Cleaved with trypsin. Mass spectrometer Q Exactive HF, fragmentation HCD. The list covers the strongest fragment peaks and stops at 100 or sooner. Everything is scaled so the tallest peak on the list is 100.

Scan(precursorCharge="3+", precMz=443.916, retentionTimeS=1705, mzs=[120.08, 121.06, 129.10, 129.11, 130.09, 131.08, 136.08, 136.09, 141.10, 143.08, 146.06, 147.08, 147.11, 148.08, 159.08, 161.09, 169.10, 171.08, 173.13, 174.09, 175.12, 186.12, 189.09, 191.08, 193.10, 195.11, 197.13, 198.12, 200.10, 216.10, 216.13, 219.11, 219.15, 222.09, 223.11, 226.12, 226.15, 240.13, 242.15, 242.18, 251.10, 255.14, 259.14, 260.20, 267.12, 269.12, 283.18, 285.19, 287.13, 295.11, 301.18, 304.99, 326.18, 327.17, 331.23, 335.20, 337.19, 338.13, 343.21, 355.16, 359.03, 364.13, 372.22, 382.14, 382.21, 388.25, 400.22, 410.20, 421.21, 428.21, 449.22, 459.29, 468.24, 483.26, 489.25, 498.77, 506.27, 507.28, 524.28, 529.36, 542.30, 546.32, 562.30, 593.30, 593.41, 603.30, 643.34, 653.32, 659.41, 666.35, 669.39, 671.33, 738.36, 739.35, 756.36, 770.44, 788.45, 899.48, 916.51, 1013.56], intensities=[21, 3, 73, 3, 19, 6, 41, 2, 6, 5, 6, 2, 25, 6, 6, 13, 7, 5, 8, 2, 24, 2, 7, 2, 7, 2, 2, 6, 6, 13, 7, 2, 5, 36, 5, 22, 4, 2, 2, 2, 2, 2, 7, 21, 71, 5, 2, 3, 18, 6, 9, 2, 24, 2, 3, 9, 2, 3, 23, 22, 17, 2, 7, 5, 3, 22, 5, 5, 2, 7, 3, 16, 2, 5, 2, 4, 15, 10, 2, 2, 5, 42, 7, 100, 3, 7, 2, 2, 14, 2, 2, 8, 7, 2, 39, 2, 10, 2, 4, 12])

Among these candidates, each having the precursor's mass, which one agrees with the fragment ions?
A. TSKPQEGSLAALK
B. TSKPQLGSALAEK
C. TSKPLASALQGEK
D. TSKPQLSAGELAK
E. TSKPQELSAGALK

E: TSKPQELSAGALK.

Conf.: almost certain
Marked peaks: 129.10: y1-H2O, 130.09: y1-NH3, 147.11: y1, 161.09: a2, 171.08: b2-H2O, 189.09: b2, 200.10: AGA internal, 216.10: SAG internal, 242.15: GAL internal, 242.18: y2-H2O, 260.20: y2, 287.13: SAGA internal, 331.23: y3, 355.16: PQE internal, 388.25: y4, 459.29: y5, 483.26: KPQE internal, 498.77: y10-NH3^2+, 507.28: y10^2+, 524.28: b5-H2O, 542.30: b5, 546.32: y6, 643.34: a6, 653.32: b6-H2O, 659.41: y7, 671.33: b6, 770.44: y8-H2O, 788.45: y8, 899.48: y9-NH3, 916.51: y9, 1013.56: y10